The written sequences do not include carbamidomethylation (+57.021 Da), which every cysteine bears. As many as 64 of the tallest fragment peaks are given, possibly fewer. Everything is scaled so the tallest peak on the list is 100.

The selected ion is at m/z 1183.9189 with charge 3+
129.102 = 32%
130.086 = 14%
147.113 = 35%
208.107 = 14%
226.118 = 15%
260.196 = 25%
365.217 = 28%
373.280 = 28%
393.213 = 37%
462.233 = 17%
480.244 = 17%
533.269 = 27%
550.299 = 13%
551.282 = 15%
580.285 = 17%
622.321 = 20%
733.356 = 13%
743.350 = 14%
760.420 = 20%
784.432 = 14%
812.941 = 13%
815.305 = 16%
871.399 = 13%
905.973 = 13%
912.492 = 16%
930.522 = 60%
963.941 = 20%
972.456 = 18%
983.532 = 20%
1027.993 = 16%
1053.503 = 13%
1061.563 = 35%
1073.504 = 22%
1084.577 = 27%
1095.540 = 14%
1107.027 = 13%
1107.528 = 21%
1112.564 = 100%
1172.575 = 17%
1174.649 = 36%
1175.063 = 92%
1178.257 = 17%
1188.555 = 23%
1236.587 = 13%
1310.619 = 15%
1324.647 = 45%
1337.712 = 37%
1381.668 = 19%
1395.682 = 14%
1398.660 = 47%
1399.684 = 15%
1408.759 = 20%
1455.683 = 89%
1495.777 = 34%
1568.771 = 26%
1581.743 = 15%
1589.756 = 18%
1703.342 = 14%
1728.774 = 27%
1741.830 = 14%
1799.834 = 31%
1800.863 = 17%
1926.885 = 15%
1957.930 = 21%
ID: LKQREEQAEPDGTEEADKSAYLMGLNSADLLK (prob. 99%)
Modifications: none | Chemical formula: C150H245N41O56S | Precursor error: +1.2 ppm | Bonds covered: 17 of 31 | Source protein: Myosin-7 (MYH7, P12883) | Protein's organism: Homo sapiens | Precursor neutral mass: 3548.735 Da | Stretches of unproven order: L1-E6, P10-D11, T13-D17, G24-L25, N26-D29
Marked peaks: b9 1112.564, y9 930.522, b11 1324.647, y12 1337.712, y11 1174.649, y10 1061.563, y1 147.113, y14 1495.777, y1-H2O 129.102, y3 373.280, a9 1084.577, y2 260.196, b21 2+ 1188.555, b20 2+ M+1 1107.528, b8 983.532, y7 760.420, b17 2+ 963.941, y13 1408.759, b12 1381.668, precursor-NH3 3+ 1178.257, b7 912.492, b18 2+ 1027.993, b23 2+ 1310.619, y29-H2O 2+ 1581.743, b17 1926.885, b6 784.432, b25 2+ 1395.682, y1-NH3 130.086, b9-NH3 1095.540, b13-NH3 2+ 733.356, b20 2+ 1107.027, b22-NH3 2+ 1236.587

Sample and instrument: The sample material stems from Homo sapiens. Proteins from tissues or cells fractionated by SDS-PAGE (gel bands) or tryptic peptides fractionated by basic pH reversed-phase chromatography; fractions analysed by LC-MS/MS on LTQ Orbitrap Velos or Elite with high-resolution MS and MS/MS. Recorded for this sample: clinical group: histologically normal; time: fetal; material: heart; extract: basic reversed-phase peptide fractionation; method: basic reversed-phase fractionation, LTQ Orbitrap Elite; fraction: 03. The peptides result from digestion with trypsin. Fragmented by HCD.